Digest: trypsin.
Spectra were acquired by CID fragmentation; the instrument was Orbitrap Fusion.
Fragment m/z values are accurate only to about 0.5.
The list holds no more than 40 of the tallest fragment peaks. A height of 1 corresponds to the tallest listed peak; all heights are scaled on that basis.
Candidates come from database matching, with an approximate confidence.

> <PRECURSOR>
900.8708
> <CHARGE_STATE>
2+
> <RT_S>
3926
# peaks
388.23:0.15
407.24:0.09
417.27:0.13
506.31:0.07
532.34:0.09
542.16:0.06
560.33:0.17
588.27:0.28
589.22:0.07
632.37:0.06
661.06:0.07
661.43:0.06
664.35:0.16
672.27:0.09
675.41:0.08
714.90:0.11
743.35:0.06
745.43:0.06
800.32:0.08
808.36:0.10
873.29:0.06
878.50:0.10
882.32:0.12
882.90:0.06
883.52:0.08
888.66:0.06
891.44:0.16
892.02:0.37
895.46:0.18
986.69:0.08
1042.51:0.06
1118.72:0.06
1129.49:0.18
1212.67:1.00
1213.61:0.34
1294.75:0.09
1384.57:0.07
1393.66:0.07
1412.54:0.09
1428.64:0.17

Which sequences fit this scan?
SGGGGGPSDSFSFEDNGAR
Posterior probability: 0.99
Close rivals: none

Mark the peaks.
417.27 -> y4, 532.34 -> y5, 661.43 -> y6, 808.36 -> y7, 895.46 -> y8, 1042.51 -> y9, 1129.49 -> y10, 1428.64 -> y13, 714.90 -> y13 2+, 743.35 -> y14 2+, 800.32 -> y16 2+, 672.27 -> b9, 1384.57 -> b15, 878.50 -> y8-NH3 or a11, 892.02 -> precursor-H2O 2+

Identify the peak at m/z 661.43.
The peak at m/z 661.43 is assigned to y6, which represents the last 6 residues (EDNGAR), charge 1+.

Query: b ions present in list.
b9 and b15.

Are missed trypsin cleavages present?
Count: 0.